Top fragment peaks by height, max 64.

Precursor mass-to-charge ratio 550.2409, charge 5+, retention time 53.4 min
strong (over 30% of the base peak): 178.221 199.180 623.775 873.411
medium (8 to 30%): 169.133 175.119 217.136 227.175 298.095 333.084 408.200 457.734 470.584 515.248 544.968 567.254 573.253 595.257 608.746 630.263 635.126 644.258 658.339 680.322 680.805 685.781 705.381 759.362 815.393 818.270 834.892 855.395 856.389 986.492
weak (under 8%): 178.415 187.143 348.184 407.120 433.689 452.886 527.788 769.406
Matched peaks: y1 (175.119), a2 (217.136), internal-GC[Carbamidomethyl]D (333.084), y5²⁺ (408.200), y6²⁺ (457.734), y7²⁺ (515.248), y4 (573.253), y8²⁺ (595.257), b10²⁺ (608.746), y9²⁺ (623.775), b11²⁺ (644.258), y10²⁺ (680.322), b12-H2O²⁺ (685.781), y5 (815.393), y14-NH3²⁺ (834.892)
Assignment: LMC[Carbamidomethyl]SLC[Carbamidomethyl]HC[Carbamidomethyl]PGATIGC[Carbamidomethyl]DVK[GG]TC[Carbamidomethyl]HR (fairly confident, 90%)
Modified residues: carbamidomethylation on C3, carbamidomethylation on C6, carbamidomethylation on C8, carbamidomethylation on C15, a diglycine remnant of ubiquitin on K18 and carbamidomethylation on C20
Theoretical neutral mass: 2746.1689 Da
Precursor error: -0.3 ppm
Share of listed intensity explained: 40%
Order not shown by the fragments: L1-G10, T19-H21

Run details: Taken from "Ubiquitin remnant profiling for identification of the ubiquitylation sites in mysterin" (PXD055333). Sample organism: Homo sapiens. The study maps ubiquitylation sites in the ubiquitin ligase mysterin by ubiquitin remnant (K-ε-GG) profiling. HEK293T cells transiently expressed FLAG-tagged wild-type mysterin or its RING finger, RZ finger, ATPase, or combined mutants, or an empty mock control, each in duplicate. Proteins were proteolysed with trypsin. MS instrument: Orbitrap Fusion Lumos | fragmentation: HCD.